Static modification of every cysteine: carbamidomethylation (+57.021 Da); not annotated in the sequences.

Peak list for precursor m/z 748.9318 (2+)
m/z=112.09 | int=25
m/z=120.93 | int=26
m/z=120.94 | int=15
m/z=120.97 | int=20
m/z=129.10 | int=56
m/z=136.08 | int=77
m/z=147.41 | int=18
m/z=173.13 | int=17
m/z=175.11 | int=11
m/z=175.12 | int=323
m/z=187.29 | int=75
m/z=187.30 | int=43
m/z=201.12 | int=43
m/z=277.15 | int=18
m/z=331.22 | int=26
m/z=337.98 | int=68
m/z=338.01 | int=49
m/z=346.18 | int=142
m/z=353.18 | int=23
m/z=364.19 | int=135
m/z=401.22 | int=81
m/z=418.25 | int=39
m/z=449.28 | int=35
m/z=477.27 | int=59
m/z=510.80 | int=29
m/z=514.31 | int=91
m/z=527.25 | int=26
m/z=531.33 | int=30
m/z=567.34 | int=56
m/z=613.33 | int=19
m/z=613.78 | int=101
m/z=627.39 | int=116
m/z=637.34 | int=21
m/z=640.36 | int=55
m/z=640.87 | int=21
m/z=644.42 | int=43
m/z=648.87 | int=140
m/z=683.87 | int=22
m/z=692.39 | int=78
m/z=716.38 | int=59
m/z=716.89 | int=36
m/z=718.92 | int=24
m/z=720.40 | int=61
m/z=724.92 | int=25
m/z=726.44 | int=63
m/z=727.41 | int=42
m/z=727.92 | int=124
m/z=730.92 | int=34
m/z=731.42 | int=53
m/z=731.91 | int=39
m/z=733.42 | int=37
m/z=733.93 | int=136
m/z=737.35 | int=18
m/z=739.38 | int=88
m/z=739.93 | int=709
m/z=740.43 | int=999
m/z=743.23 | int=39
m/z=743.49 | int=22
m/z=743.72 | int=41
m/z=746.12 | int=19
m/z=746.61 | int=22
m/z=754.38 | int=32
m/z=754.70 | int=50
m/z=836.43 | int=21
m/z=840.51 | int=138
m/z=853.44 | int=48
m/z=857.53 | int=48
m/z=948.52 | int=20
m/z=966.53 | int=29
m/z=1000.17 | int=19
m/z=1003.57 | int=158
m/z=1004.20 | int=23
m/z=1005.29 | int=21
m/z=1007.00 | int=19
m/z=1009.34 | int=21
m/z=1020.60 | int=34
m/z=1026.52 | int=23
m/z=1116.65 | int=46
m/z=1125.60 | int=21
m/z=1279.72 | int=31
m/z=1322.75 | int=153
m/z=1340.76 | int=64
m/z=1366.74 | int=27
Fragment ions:
* 740.43 = parent-NH3++
* 739.93 = parent-H2O++
* 175.12 = y1+
* 1003.57 = y8-NH3+
* 1322.75 = b11+
* 346.18 = b3-H2O+
* 648.87 = y10++
* 840.51 = y7-NH3+
* 364.19 = b3+
* 627.39 = y5-NH3+
* 514.31 = y4-NH3+
* 401.22 = y3-NH3+
* 692.39 = y11++
* 136.08 = immonium Y
* 477.27 = b4+
* 567.34 = y9++
* 640.36 = y10-NH3++
* 853.44 = b7+
* 857.53 = y7+
* 1116.65 = y9-NH3+
* 201.12 = b2+
* 644.42 = y5+
* 418.25 = y3+
* 449.28 = a4+
* 1020.60 = y8+
* 754.38 = b6+
* 1279.72 = y10-NH3+
* 531.33 = y4+
* 510.80 = y8++
* 966.53 = b8+
* 1366.74 = y11-NH3+
* 331.22 = y2+
* 527.25 = int. SYLY
* 112.09 = immonium R-NH3
* 683.87 = y11-NH3++
* 743.49 = y6+
* 836.43 = b7-NH3+
* 948.52 = b8-H2O+
* 277.15 = int. YL
* 737.35 = b6-NH3+
* 173.13 = a2+
Best match: ISYLYNVLLSRR [confident]
Chemical formula: C69H113N19O18
Monoisotopic mass: 1495.8511 Da
Intensity explained: 71%

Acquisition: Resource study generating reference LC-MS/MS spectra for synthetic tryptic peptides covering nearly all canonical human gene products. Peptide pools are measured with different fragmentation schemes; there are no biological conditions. Sample details: run type: standard. For these spectra the fragmentation method was HCD. These are synthetic peptides, not a digest.